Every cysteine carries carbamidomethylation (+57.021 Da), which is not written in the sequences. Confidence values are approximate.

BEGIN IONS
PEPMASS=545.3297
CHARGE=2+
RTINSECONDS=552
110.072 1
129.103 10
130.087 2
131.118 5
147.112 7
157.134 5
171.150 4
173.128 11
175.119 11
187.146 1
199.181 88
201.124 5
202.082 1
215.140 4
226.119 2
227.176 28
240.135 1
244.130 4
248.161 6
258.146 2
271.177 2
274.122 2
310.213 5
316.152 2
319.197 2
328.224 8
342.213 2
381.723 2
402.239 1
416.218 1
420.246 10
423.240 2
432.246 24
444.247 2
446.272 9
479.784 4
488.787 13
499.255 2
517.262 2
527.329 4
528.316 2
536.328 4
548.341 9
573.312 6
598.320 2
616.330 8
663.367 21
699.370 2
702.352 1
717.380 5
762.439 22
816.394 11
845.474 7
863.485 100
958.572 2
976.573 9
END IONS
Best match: IITVDKTATK 99%
Elemental formula: C48H88N12O16; Monoisotopic mass: 1088.6441 Da; Mass error: +0.7 ppm; Cleavages seen: 9 of 9; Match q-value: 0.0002; Precursor neutral mass: 1088.645 Da; Stretches of unproven order: none
Peak labels:
863.485 → y8
199.181 → a2
227.176 → b2
432.246 → y8++
762.439 → y7
663.367 → y6
488.787 → y9++
173.128 → internal TV-CO
420.246 → y4
129.103 → y1-H2O
548.341 → y5
976.573 → y9
328.224 → b3
845.474 → y8-H2O
147.112 → y1
248.161 → y2
310.213 → b3-H2O
201.124 → internal TV
215.140 → internal IT
244.130 → internal DK
536.328 → parent-H2O++
479.784 → y9-H2O++
130.087 → y1-NH3
444.247 → internal TVDK
381.723 → y7++
319.197 → y3
423.240 → y8-H2O++
316.152 → internal TVD
402.239 → y4-H2O
187.146 → internal IT-CO
416.218 → internal DKTA

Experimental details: The protein sample was treated with trypsin for digestion. Mass spectrometer used: Q Exactive Plus.